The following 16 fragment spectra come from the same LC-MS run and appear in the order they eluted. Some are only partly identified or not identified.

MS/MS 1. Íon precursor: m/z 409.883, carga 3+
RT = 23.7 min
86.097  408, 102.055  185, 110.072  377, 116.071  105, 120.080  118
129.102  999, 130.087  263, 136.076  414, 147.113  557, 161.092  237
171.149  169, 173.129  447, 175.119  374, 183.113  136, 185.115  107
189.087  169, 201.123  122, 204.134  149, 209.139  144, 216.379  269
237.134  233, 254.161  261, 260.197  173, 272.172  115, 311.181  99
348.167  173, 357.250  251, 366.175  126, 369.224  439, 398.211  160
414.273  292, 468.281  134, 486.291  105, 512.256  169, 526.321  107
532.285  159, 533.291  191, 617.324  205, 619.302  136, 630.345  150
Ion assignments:
ion	m/z
imm(L/I)	86.097
imm(E)	102.055
y1-H2O	129.102
y1-NH3	130.087
y1	147.113
b2-NH3	237.134
b2	254.161
y2	260.197
b3	311.181
y3	357.250
b4	398.211
y4-H2O	468.281
y4	486.291
Assignment: RPGSDVEEPIK isolated at M+1
Reliability: 90%

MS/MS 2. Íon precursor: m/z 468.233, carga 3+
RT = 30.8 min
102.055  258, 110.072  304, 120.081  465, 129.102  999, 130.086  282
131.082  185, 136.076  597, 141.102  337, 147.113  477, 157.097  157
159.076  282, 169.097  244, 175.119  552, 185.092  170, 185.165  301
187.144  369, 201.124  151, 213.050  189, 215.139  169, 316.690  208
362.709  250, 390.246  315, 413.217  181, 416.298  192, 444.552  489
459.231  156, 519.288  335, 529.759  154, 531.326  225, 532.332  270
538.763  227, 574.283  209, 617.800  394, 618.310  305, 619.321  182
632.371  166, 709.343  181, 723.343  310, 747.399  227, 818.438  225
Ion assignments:
ion	m/z
imm(E)	102.055
a2	141.102
b2	169.097
y1	175.119
y5(2+)	316.690
y3	390.246
y12(3+)	444.552
y9-H2O(2+)	529.759
y9(2+)	538.763
y10(2+)	574.283
y11(2+)	617.800
y5	632.371
y6	747.399
y7	818.438
Assignment: APSAEEADVE(me)SKR
Reliability: 45%
Runners-up: APSAEEAD(me)VESKR, 15%
The peaks do not settle the modification site.

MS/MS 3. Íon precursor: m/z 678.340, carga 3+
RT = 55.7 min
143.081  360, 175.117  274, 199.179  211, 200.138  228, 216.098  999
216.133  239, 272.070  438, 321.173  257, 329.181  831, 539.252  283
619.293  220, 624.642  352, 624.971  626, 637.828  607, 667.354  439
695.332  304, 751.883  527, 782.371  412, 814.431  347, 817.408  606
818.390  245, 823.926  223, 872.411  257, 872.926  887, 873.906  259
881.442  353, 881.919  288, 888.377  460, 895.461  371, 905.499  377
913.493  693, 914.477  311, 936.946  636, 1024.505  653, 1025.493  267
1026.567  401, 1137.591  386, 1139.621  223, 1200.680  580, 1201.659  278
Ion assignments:
ion	m/z
b2	143.081
y1	175.117
y4	539.252
y10(2+)	637.828
y5	667.354
y11(2+)	695.332
y12(2+)	751.883
y6	782.371
y13(2+)	817.408
y14-H2O(2+)	872.411
y14-NH3(2+)	872.926
y14(2+)	881.442
y7	895.461
y15-NH3(2+)	936.946
y8	1024.505
y9	1137.591
Assignment: AAQQMLDHLELDKNSYR isolated at M+1
Reliability: 99%

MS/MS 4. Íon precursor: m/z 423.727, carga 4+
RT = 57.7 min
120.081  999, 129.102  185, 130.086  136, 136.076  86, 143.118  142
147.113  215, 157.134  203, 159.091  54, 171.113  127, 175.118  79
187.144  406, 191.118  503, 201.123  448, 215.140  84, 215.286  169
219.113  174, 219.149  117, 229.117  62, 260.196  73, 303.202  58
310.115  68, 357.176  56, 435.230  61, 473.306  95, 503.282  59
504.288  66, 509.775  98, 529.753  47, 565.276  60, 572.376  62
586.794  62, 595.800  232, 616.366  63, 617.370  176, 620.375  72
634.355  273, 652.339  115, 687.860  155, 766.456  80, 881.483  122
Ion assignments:
ion	m/z
imm(F)	120.081
y1-H2O	129.102
y1-NH3	130.086
int. VA-CO	143.118
y1	147.113
int. VA	171.113
a2	191.118
b2	219.113
y3	303.202
int. GDH	310.115
int. AIGD	357.176
y13(3+)	435.230
y5	473.306
y10(2+)	509.775
y6	572.376
y12-H2O(2+)	586.794
y12(2+)	595.800
y13(2+)	652.339
y14(2+)	687.860
y8	766.456
y9	881.483
Assignment: AFVAIGDHN(deam)GHVGLGVK
Reliability: 99%

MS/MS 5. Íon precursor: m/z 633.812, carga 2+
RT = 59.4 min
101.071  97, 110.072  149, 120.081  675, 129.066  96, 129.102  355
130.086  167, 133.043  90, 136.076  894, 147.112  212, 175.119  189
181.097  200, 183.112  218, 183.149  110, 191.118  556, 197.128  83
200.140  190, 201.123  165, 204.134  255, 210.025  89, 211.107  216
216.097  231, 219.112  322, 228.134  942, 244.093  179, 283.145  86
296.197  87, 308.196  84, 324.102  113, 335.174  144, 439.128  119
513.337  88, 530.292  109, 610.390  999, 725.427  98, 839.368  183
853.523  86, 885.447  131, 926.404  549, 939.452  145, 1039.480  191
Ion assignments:
ion	m/z
imm(Q)	101.071
imm(F)	120.081
y1-H2O	129.102
y1-NH3	130.086
y1	147.112
a2	200.140
b2-NH3	211.107
b2	228.134
y3	335.174
y7	839.368
y8	926.404
y9	1039.480
Assignment: LNISNFQN(deam)GMK
Reliability: 85%
Runners-up: LNISN(deam)FQNGMK, 10%
The peaks do not settle the modification site.

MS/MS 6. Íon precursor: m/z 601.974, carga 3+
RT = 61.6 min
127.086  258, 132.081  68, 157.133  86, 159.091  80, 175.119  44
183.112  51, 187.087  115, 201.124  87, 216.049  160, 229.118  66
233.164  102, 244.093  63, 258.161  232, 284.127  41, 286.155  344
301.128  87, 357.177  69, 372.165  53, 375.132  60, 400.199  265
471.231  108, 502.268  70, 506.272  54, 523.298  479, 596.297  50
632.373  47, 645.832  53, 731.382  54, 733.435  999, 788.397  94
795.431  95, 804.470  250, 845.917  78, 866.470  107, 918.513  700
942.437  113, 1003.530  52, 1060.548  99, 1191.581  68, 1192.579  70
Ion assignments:
ion	m/z
y1	175.119
a2	201.124
b2	229.118
y9(2+)	502.268
y11(2+)	596.297
y6	632.373
y12(2+)	645.832
y15(2+)	788.397
y7	795.431
y16(2+)	845.917
y8	866.470
y9	1003.530
y10	1060.548
y11	1191.581
y11+i	1192.579
Assignment: LDN(deam)GLVMGHAYTVTGVR
Reliability: 90%

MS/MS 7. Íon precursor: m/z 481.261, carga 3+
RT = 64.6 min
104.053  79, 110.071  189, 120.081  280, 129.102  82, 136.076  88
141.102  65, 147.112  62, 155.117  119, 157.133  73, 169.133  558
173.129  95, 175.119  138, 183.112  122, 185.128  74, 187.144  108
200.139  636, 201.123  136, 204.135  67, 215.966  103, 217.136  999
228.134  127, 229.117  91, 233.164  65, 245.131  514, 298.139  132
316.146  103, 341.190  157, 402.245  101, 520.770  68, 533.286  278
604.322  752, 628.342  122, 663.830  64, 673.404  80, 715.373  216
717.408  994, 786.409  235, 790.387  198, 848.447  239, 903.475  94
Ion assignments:
ion	m/z
imm(H)	110.071
imm(F)	120.081
imm(Y)	136.076
y1	175.119
a2	187.144
y8(2+)	520.770
y11(2+)	663.830
y6	790.387
y7	903.475
Assignment: ITANHLGYFTFR isolated at M+2
Reliability: 70%

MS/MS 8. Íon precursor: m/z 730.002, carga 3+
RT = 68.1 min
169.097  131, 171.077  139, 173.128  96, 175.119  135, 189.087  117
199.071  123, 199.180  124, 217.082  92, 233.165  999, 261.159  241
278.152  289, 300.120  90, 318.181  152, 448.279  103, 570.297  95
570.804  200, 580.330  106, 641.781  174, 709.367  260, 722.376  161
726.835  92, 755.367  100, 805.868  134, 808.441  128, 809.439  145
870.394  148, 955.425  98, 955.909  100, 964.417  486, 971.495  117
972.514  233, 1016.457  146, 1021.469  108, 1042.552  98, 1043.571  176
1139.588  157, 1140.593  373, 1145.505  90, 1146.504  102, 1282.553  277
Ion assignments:
ion	m/z
int. ES-CO	189.087
int. ES-H2O	199.071
int. ES	217.082
a2	233.165
b2	261.159
y2	278.152
b3	318.181
y10(2+)	641.781
y12(2+)	726.835
y6	755.367
y14(2+)	805.868
y15(2+)	870.394
y17-H2O(2+)	955.425
b17(2+)	955.909
y17(2+)	964.417
y8	1016.457
y9	1145.505
y9+i	1146.504
y10	1282.553
Assignment: FLGMESAGIHETC(cam)YNSIMK
Reliability: 99%

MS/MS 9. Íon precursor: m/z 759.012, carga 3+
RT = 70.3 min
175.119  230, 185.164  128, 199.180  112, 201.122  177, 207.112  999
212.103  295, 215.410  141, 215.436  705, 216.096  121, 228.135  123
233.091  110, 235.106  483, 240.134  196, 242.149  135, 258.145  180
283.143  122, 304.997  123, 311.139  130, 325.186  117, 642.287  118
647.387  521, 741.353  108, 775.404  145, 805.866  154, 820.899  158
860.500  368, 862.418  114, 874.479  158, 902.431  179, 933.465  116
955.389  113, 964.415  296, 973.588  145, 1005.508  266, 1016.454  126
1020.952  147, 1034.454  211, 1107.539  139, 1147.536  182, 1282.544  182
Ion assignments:
ion	m/z
a2	207.112
int. SAG	216.096
b2	235.106
int. AGI	242.149
y14(2+)	805.866
y17(2+)	964.415
y8	1016.454
y18(2+)	1020.952
y10	1282.544
Assignment: SFLGMESAGIHETC(cam)YNSIMK
Reliability: 90%

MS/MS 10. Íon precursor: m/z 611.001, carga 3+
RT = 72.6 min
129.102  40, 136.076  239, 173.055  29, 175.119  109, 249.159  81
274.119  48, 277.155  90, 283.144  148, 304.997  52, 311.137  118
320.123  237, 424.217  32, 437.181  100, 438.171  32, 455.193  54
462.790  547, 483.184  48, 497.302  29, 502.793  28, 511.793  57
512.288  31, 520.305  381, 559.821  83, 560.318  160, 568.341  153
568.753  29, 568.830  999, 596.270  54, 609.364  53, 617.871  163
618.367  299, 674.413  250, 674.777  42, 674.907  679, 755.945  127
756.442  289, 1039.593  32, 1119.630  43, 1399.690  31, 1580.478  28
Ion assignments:
ion	m/z
imm(Y)	136.076
b2	173.055
y1	175.119
int. YL-CO	249.159
int. YL	277.155
int. FY-CO	283.144
int. FY	311.137
b3	320.123
a4	455.193
y8(2+)	462.790
b4	483.184
y9-NH3(2+)	511.793
y9(2+)	520.305
y10-NH3(2+)	560.318
y10(2+)	568.830
b5	596.270
y11(2+)	618.367
y12(2+)	674.907
y13(2+)	756.442
y9	1039.593
y10-NH3	1119.630
Assignment: GDFYLVPN(deam)GVRPVLQR
Reliability: 98%

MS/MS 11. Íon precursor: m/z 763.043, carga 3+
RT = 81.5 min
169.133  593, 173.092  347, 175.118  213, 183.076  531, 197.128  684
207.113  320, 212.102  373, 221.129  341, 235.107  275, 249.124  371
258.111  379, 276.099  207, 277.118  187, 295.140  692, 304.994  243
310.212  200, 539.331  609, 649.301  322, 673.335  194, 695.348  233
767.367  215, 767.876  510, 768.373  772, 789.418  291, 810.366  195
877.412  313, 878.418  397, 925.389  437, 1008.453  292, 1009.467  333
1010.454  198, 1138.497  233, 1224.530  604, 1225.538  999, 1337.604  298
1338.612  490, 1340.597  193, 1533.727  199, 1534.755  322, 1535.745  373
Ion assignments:
ion	m/z
y1	175.118
a2	221.129
b2	249.124
y6	695.348
y7	810.366
y8	925.389
Assignment: TFVVTN(deam)GLITDSIDDATYNAR
Reliability: 80%

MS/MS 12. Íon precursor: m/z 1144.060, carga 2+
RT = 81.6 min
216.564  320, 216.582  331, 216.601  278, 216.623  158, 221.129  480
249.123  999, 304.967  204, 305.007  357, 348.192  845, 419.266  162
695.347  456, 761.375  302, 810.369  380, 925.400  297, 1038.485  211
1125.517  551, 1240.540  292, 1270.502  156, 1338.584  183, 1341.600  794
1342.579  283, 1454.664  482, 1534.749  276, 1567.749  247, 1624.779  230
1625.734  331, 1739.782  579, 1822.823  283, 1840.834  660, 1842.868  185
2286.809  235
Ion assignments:
ion	m/z
a2	221.129
b2	249.123
b3	348.192
y6	695.347
y7	810.369
y8	925.400
y9	1038.485
y10	1125.517
y11	1240.540
y12	1341.600
y13	1454.664
y14	1567.749
y15	1624.779
y16	1739.782
y17-H2O	1822.823
y17	1840.834
Assignment: TFVVTN(deam)GLITDSIDDATYNAR
Reliability: 90%

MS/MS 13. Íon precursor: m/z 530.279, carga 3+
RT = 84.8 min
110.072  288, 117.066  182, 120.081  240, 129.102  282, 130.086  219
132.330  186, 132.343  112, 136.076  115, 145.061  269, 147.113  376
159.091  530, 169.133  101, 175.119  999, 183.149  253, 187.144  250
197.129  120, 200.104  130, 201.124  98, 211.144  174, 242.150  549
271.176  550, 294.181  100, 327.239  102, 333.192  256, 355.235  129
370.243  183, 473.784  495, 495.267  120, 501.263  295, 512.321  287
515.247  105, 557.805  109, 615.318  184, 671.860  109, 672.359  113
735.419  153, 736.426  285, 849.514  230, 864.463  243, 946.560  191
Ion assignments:
ion	m/z
imm(H)	110.072
a2	117.066
imm(F)	120.081
y1-H2O	129.102
y1-NH3	130.086
b2	145.061
y1	147.113
imm(W)	159.091
y2	333.192
y8(2+)	501.263
y9(2+)	557.805
y10(2+)	615.318
y11(2+)	671.860
y11(2+)+i	672.359
y6	735.419
y6+i	736.426
y7	864.463
Assignment: SGTIDIHEFAALWK isolated at M+1
Reliability: 99%

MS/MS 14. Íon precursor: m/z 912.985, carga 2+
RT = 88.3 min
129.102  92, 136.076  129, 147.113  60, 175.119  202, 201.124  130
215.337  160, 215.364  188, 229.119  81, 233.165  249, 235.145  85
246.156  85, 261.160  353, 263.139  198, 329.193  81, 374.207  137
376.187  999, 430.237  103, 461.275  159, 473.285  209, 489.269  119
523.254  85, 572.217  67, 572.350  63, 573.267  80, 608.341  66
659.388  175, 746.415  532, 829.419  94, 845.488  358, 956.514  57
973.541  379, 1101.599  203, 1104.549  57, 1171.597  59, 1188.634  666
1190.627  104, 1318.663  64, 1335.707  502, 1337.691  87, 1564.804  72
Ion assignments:
ion	m/z
y1	175.119
int. DI-CO	201.124
int. DI	229.119
a2	233.165
y2	246.156
b2	261.160
b3	376.187
a4	461.275
y4	473.285
b4	489.269
int. FDIF	523.254
y5	572.350
y6	659.388
y7	746.415
y8	845.488
y9-NH3	956.514
y9	973.541
y10	1101.599
y11-NH3	1171.597
y11	1188.634
y12-NH3	1318.663
y12	1335.707
Assignment: LFDIFSQQVSSVVQAR isolated at M+1
Reliability: 99%

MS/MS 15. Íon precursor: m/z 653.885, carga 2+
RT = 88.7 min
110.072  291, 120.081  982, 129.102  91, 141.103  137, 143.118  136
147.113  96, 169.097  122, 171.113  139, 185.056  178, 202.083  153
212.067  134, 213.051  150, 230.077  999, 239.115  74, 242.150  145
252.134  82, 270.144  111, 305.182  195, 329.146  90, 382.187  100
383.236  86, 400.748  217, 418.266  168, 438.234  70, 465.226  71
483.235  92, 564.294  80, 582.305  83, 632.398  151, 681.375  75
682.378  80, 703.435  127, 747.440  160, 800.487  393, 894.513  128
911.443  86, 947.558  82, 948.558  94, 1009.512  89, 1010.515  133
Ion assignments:
ion	m/z
imm(F)	120.081
y1-H2O	129.102
a2	143.118
y1	147.113
b2	171.113
y4	438.234
y7	747.440
y8	894.513
Assignment: AVLQFPVIGSFK isolated at M+1
Reliability: 85%

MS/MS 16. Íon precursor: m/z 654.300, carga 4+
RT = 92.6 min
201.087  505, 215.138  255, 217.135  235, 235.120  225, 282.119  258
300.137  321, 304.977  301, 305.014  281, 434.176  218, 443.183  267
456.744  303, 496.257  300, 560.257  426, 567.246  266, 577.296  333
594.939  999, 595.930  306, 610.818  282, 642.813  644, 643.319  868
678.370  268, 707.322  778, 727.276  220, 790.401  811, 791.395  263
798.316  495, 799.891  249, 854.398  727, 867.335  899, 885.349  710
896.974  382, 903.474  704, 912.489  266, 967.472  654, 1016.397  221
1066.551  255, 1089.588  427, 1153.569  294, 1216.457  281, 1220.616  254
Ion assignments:
ion	m/z
int. AE	201.087
int. HP	235.120
b3	282.119
b9-H2O(2+)	434.176
b9(2+)	443.183
y4-CH4SO	496.257
y4	560.257
b6	567.246
y9(2+)	577.296
y10(2+)	642.813
y10(2+)+i	643.319
y5	707.322
b7	727.276
y13-H2O(2+)	790.401
b8	798.316
y6	854.398
b9-H2O	867.335
b9	885.349
y7-CH4SO	903.474
y7	967.472
b10	1016.397
y8	1066.551
y9	1153.569
b12	1216.457
y10-CH4SO	1220.616
Assignment: SGHPTSC(cam)ASMAEIMSVLFFHTM(ox)R isolated at M+1
Reliability: 95%

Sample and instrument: The proteins were cleaved with trypsin. Fragmentation was carried out by HCD, with Q Exactive HF-X as the instrument.